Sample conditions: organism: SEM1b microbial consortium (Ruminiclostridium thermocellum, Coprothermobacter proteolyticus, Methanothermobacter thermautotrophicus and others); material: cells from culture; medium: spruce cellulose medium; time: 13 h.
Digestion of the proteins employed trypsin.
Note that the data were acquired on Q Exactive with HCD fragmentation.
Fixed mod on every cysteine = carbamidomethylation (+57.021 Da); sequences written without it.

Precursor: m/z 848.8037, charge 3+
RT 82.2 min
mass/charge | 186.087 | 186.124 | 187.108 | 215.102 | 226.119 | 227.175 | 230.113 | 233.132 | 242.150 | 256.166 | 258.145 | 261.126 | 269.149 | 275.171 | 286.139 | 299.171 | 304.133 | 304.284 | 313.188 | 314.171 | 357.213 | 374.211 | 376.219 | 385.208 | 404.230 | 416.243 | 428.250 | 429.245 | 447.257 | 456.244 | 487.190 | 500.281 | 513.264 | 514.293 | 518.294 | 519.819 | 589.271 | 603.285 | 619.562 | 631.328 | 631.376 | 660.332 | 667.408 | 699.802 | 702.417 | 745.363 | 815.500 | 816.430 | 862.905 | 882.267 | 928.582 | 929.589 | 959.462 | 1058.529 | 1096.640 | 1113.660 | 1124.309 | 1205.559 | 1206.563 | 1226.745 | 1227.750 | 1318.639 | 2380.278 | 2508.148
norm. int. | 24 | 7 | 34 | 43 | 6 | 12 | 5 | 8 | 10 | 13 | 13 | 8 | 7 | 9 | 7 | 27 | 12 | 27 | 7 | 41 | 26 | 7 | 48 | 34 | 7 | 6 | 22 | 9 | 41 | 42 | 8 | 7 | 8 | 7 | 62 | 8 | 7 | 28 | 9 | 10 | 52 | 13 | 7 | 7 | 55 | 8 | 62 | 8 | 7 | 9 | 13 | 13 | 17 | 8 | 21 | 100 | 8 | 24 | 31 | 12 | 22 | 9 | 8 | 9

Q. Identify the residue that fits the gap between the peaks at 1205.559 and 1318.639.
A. Taking the difference yields 113.080, in agreement with leucine or isoleucine (L/I), residue mass 113.084.

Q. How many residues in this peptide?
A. 26 residues.

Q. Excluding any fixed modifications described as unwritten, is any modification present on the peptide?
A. Yes. What should be reported: deamidation on N1 and oxidation on M13.

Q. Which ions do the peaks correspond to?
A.
y2+ 275.171
y3+ 376.219
y4+ 447.257
y5+ 518.294
y6+ 631.376
y7+ 702.417
y8+ 815.500
y9+ 928.582
y11+ 1113.660
y12+ 1226.745
b2+ 215.102
b3+ 314.171
b4+ 385.208
b5+ 456.244
b6+ 513.264
b7+ 660.332
b11+ 959.462
b12+ 1058.529
b13+ 1205.559
b14+ 1318.639
y2-NH3+ 258.145
y4-H2O+ 429.245
y5-H2O+ 500.281
y10-H2O++ 519.819
y11-NH3+ 1096.640
b25-H2O+ 2380.278
a2+ 187.108
a4+ 357.213
a5+ 428.250
internal-GQ 186.087
internal-LL 227.175
internal-TQ 230.113
internal-M(+15.99)L-CO 233.132
internal-QI 242.150
internal-ALA 256.166
internal-M(+15.99)L 261.126
internal-LGQ 299.171
internal-GVM(+15.99) 304.133
internal-M(+15.99)LL 374.211
y9+ iso1 929.589
b13+ iso1 1206.563

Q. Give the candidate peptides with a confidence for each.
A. N(+0.98)VVAAGFGGQGVM(+15.99)LLGQILALAATQK [secure]

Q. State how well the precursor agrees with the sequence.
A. m/z calculated: 848.8000. Resulting error: +4.4 ppm.

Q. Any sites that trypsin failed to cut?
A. No.